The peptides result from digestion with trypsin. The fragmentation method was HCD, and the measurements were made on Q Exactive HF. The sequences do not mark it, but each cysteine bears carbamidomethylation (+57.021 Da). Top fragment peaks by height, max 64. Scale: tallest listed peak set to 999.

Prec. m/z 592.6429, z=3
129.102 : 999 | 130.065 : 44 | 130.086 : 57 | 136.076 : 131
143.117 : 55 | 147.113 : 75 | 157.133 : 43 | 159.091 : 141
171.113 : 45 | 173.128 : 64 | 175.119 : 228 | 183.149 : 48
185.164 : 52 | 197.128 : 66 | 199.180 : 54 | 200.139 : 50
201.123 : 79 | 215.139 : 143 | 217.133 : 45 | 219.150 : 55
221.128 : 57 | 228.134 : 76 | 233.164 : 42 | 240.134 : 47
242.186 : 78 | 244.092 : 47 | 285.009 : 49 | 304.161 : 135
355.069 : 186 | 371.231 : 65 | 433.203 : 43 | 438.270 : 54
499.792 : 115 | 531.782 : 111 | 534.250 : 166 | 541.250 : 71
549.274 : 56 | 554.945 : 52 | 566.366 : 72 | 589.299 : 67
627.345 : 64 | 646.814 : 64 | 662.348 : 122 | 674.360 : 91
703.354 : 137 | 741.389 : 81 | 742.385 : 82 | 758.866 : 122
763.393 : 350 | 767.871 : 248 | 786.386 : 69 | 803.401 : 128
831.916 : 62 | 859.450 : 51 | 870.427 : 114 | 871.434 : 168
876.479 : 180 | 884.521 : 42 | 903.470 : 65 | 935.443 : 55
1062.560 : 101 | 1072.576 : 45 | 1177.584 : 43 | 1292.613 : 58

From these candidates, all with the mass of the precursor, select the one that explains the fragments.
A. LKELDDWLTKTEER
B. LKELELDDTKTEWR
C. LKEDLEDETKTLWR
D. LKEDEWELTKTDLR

Candidate A, LKELDDWLTKTEER.

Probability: 99%
Marked peaks: 159.091: imm. W; 175.119: y1; 242.186: b2; 304.161: y2; 371.231: b3; 433.203: y3; 531.782: y8(2+); 534.250: y4; 549.274: b9-NH3(2+); 554.945: y13(3+); 589.299: y9(2+); 646.814: y10(2+); 662.348: y5; 703.354: y11(2+); 758.866: y12-H2O(2+); 763.393: y6; 767.871: y12(2+); 831.916: y13(2+); 859.450: y7-NH3; 876.479: y7; 1062.560: y8; 1177.584: y9; 1292.613: y10
Probably co-isolated: VRELENEVENEQKR (3+), giving 627.345: b5; 674.360: y5; 741.389: b6; 803.401: y6; 870.427: b7